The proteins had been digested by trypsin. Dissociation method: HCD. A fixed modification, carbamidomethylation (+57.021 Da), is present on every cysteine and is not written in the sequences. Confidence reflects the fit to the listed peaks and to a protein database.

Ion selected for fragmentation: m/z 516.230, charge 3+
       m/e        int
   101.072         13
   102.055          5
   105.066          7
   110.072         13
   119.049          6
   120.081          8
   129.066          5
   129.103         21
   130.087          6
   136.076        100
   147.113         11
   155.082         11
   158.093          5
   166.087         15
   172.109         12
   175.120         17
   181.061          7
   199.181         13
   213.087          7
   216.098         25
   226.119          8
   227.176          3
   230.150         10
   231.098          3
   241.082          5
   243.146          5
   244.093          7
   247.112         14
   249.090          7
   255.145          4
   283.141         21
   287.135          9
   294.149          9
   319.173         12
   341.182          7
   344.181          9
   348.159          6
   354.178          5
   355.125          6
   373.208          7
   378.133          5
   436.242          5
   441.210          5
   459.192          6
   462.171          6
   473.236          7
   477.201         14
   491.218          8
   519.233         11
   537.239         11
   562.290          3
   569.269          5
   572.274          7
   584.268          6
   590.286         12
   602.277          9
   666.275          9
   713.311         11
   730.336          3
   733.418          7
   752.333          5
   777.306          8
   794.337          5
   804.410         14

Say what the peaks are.
147.113 y1; 294.149 y2; 537.239 y4; 666.275 y5; 794.337 y6; 247.112 b2; 348.159 b3; 477.201 b4; 590.286 b5; 129.103 y1-H2O; 130.087 y1-NH3; 230.150 y2-CH4SO; 473.236 y4-CH4SO; 602.277 y5-CH4SO; 730.336 y6-CH4SO; 777.306 y6-NH3; 459.192 b4-H2O; 572.274 b5-H2O; 562.290 a5; 344.181 TEL internal; 378.133 M[Oxidation]TE internal; 491.218 M[Oxidation]TEL internal; 101.072 imm(Q); 102.055 imm(E); 136.076 imm(Y)

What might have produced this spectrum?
{"VM[Oxidation]TELYQENEM[Oxidation]K": 0.99}

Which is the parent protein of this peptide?
Melanoma inhibitory activity protein 2 (MIA2, Q96PC5, Homo sapiens), residues 992 to 1003; number of other genes with the same peptide: 1.